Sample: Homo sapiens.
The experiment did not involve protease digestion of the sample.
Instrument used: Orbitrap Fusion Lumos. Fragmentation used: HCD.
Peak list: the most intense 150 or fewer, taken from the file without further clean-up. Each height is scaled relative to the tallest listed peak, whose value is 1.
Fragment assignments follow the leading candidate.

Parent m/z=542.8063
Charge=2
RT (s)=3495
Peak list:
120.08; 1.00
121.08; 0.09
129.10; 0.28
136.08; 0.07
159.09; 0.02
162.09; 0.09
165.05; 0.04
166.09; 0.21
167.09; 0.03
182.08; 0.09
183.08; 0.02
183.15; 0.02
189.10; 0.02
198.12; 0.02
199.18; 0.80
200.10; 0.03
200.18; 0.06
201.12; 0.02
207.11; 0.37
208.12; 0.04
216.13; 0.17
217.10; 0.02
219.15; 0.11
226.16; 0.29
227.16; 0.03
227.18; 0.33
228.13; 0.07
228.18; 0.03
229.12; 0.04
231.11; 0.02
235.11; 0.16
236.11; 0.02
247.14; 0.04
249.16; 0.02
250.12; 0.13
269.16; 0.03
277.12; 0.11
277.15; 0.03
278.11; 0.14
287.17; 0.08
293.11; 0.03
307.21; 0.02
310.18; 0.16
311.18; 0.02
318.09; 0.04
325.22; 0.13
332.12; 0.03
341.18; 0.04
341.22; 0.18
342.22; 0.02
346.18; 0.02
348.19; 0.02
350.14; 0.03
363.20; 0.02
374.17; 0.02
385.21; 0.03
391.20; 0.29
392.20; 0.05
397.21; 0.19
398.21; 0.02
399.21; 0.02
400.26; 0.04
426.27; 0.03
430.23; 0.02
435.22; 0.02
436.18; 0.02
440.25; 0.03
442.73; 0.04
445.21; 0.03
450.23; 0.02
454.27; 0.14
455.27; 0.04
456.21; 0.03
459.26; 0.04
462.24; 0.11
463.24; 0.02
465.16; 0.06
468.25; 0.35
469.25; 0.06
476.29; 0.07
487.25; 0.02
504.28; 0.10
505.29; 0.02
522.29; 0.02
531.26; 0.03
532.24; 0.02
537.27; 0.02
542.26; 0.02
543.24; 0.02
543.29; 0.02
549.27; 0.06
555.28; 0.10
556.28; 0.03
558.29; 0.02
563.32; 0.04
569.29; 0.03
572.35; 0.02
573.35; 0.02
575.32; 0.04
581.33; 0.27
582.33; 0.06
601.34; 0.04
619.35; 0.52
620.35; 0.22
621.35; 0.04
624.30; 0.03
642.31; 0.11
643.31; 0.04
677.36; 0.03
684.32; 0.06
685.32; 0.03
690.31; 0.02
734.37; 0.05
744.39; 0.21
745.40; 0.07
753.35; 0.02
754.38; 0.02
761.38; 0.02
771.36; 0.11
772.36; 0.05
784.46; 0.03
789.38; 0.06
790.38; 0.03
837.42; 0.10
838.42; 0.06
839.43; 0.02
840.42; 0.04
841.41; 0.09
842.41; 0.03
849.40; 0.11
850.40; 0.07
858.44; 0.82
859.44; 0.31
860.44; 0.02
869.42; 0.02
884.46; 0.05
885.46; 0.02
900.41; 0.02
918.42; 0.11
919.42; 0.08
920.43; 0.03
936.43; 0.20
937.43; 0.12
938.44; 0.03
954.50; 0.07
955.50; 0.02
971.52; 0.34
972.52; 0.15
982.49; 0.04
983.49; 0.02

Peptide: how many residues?
9 residues in total.

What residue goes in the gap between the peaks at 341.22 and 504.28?
The step is 163.06; tyrosine (Y) has residue mass 163.06 and matches it.

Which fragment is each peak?
- Imm-Y, 136.08
- y(1), 182.08
- a(2), 199.18
- a(2) isotope, 200.18
- b(2), 227.18
- b(2) isotope, 228.18
- internal ASK-H2O, 269.16
- internal ASK, 287.17
- y(2), 310.18
- y(2) isotope, 311.18
- b(3), 341.22
- b(3) isotope, 342.22
- internal YIA, 348.19
- internal LNY, 391.20
- internal LNY isotope, 392.20
- y(3), 397.21
- y(3) isotope, 398.21
- internal IASK, 400.26
- internal YIAS, 435.22
- y(4)-H2O, 450.23
- internal NYIA, 462.24
- internal NYIA isotope, 463.24
- y(4), 468.25
- y(4) isotope, 469.25
- a(4), 476.29
- b(4)-NH3, 487.25
- b(4), 504.28
- b(4) isotope, 505.29
- y(5)-H2O, 563.32
- y(5), 581.33
- y(5) isotope, 582.33
- y(6), 744.39
- y(6) isotope, 745.40
- y(7)-H2O, 840.42
- y(7)-NH3, 841.41
- y(7)-NH3 isotope, 842.41
- y(7), 858.44
- y(7) isotope, 859.44
- y(7) 2nd isotope, 860.44
- y(8)-NH3, 954.50
- y(8)-NH3 isotope, 955.50
- y(8), 971.52
- y(8) isotope, 972.52

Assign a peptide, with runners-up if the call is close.
ILNYIASKY
Match probability: 0.99
Other contenders: none close
Another precursor seems to contribute: FSDDPKVEF [z=2] - y(1) 166.09, b(2) 235.11, b(3) 350.14, b(4) 465.16, y(4) 522.29, y(5) 619.35, b(6) 690.31, y(6) 734.37, b(7) 789.38, y(7) 849.40, b(8) 918.42, y(8) 936.43